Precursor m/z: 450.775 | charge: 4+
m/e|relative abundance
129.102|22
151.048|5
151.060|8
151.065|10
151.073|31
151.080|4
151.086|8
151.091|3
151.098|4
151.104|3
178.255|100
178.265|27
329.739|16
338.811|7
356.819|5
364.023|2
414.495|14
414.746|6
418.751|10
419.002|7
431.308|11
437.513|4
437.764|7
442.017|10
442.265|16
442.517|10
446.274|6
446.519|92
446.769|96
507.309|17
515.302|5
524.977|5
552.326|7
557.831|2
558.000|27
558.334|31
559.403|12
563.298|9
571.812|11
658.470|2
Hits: {"KVRKSSTPEEVKKRK": 0.99}
Matched intensity: 56%
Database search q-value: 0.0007
From protein: Cofilin-1 (CFL1, P23528)
Position in protein: 19-33
Organism: Homo sapiens
Measured neutral mass: 1799.071 Da
Interpreted peaks:
y1-H2O: 129.102
y5^2: 329.739
y14^4: 418.751
y14^4+i: 419.002
y3: 431.308
precursor-H2O^4: 446.274
precursor-NH3^4: 446.519
precursor-NH3^4+i: 446.769
y8^2: 507.309
y13^3: 524.977
y9^2: 557.831
y14^3: 558.000
y14^3+i: 558.334
y4: 559.403
b10-NH3^2: 563.298
b10^2: 571.812
y5: 658.470

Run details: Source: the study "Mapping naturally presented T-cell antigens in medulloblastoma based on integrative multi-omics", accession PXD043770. Sampled organism(s): Homo sapiens. Experimental condition: material: brain tumor tissue; clinical group: medulloblastoma; extract: HLA class II immunoprecipitation (Tü39 and L243). Protease treatment was omitted before the peptides were measured. Run on Orbitrap Fusion Lumos, fragmented with HCD.